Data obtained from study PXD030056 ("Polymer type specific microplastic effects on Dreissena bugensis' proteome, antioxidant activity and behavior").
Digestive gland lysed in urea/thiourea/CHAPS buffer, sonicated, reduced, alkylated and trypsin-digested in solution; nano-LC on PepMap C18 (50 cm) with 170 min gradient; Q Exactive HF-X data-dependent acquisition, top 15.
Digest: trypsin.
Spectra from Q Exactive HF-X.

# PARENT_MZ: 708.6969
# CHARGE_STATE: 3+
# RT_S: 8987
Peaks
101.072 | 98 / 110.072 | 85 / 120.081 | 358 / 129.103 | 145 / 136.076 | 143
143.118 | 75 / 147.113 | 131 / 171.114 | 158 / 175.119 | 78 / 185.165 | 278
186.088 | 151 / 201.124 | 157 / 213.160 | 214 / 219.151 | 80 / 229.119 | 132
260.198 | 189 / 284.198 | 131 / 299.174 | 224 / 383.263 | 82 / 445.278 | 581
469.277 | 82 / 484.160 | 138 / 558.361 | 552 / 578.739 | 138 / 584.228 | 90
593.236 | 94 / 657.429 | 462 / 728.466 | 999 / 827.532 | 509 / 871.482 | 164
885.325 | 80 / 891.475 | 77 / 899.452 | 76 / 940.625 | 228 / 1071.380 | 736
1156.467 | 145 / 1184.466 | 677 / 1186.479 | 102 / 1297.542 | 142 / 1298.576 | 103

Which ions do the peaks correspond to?
101.072 -> imm. Q, 110.072 -> imm. H, 129.103 -> y1-H2O, 143.118 -> int GI-CO, 147.113 -> y1, 171.114 -> int GI, 185.165 -> int LV-CO, 186.088 -> int GQ, 213.160 -> int LV, 260.198 -> y2, 284.198 -> int GIL, 299.174 -> int LGQ, 383.263 -> int GILV, 445.278 -> y4, 484.160 -> b4, 558.361 -> y5, 584.228 -> b11-NH3 2+, 657.429 -> y6, 728.466 -> y7, 827.532 -> y8, 940.625 -> y9, 1071.380 -> b10, 1156.467 -> a11, 1184.466 -> b11, 1297.542 -> b12

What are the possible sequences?
- ADC[Carbamidomethyl]HPMMNGGILVAVLGQLK, confident, 99%